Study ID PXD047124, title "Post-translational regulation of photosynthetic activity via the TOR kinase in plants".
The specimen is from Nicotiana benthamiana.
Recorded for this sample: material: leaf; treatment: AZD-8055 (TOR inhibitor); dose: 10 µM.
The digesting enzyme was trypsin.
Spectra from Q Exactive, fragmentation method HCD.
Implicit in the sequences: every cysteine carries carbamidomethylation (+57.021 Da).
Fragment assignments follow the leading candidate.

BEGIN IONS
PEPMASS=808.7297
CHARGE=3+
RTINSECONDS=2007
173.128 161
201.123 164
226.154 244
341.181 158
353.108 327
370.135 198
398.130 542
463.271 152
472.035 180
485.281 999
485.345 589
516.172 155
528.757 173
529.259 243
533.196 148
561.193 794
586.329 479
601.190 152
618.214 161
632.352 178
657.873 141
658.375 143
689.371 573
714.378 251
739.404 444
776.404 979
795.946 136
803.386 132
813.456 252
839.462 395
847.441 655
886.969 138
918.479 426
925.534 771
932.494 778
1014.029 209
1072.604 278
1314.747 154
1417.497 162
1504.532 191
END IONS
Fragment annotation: y4 at 485.35, y8 at 925.53, y8++ at 463.27, y9 +F at 1072.60, y12 +GGK at 1314.75, y12++ at 657.87, y13++ +Y at 739.40, y14++ +I at 795.95, y15++ +S at 839.46, y17++ +GE at 932.49, y18++ +Y at 1014.03, b4 at 398.13, b5 +Y at 561.19, b6 +G at 618.21, b6-NH3 at 601.19, a4 at 370.14, a5 at 533.20, int SI-CO at 173.13, int SI at 201.12, int PK at 226.15, y12++ isotope at 658.38
Call: (pyro)-QDGNYGESIYGGKFPDEVPKLK (probable)
Mods: cyclisation to pyroglutamate on the N-terminus; Bonds covered: 10 of 21; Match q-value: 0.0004; Precursor neutral mass: 2423.167 Da; Residues whose order the peaks leave open: Q1-N4, G11-K13, P15-V18, P19-K22